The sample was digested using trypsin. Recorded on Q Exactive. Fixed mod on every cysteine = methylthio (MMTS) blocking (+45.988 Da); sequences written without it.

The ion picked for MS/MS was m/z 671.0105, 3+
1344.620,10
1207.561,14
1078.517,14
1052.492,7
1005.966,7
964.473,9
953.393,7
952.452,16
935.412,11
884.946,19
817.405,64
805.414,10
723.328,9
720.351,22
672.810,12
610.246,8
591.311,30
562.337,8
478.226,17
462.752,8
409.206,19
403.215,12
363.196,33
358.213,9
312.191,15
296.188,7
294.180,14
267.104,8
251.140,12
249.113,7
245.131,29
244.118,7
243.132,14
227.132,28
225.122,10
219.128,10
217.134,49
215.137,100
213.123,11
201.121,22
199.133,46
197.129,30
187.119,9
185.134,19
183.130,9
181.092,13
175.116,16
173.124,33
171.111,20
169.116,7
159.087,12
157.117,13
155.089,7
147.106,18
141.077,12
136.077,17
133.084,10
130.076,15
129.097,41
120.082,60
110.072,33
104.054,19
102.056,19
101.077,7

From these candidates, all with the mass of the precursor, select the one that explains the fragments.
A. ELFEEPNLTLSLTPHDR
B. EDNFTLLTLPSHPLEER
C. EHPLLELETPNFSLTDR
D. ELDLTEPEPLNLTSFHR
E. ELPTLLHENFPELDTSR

(E)
b and y ions matched to peaks: 3 for A, 2 for B, 3 for C, 3 for D and 14 for E.

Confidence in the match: 0.99
Labelled peaks:
215.137 → a2
817.405 → y7
120.082 → imm(F)
363.196 → y3
110.072 → imm(H)
591.311 → y5
720.351 → y6
409.206 → y7^2
884.946 → y15^2
102.056 → a1
478.226 → y4
175.116 → y1
312.191 → a3
1078.517 → y9
243.132 → b2
1207.561 → y10
672.810 → y11^2
1344.620 → y11
225.122 → b2-H2O
964.473 → y8
562.337 → int(PTLLH)